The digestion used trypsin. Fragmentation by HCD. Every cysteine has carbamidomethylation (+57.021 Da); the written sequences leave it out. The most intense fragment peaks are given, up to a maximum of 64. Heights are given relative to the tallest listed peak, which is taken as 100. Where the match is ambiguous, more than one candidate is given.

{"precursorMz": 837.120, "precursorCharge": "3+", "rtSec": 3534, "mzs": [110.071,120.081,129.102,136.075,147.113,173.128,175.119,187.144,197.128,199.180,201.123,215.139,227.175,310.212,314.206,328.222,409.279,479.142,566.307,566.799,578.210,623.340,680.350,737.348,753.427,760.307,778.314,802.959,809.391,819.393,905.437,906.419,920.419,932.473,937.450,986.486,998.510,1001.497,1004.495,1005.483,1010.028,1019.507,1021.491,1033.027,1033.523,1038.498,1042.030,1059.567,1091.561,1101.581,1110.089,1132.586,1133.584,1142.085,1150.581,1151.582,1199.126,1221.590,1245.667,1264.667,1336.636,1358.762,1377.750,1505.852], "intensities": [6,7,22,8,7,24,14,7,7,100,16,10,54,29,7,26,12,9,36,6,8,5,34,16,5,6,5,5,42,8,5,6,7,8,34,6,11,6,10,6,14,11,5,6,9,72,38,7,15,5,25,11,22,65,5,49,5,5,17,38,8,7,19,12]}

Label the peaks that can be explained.
199.180,a2
1038.498,y8
1142.085,y19^2+
227.175,b2
1151.582,y9
809.391,y6
1264.667,y10
1042.030,y17^2+
566.307,y4
937.450,y7
680.350,y5
310.212,b3-18
328.222,b3
1110.089,y19-64^2+
173.128,internal TV-28
1377.750,y11
1245.667,b11
201.123,internal TV
1091.561,y18^2+
175.119,y1
1010.028,y17-64^2+
1505.852,y12
409.279,b4-18
1132.586,b10
998.510,y16^2+
215.139,internal IT
1004.495,b9
479.142,internal SM(ox)ED
1033.523,y17-17^2+
120.081,Imm-F
1059.567,y18-64^2+
314.206,internal ITV
187.144,internal IT-28
1358.762,b12
920.419,y7-17
197.128,internal IT-18
986.486,b9-18
1033.027,y17-18^2+
566.799,b10^2+
753.427,y12^2+
623.340,b11^2+
802.959,y13^2+

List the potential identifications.
IITVSM(ox)EDVKILLTQENPFFR (confidence 0.99)

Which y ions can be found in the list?
y1, y4, y5, y6, y7, y8, y9, y10, y11, y12, y13, y16, y17, y18 and y19.

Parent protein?
RNA cytosine C(5)-methyltransferase NSUN2 (NSUN2, Q08J23), residues 619 to 639.

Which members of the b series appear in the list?
b2, b3, b9, b10, b11 and b12.

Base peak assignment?
That peak, m/z 199.180, is a2: the first 2 residues (II), charge 1+, minus CO.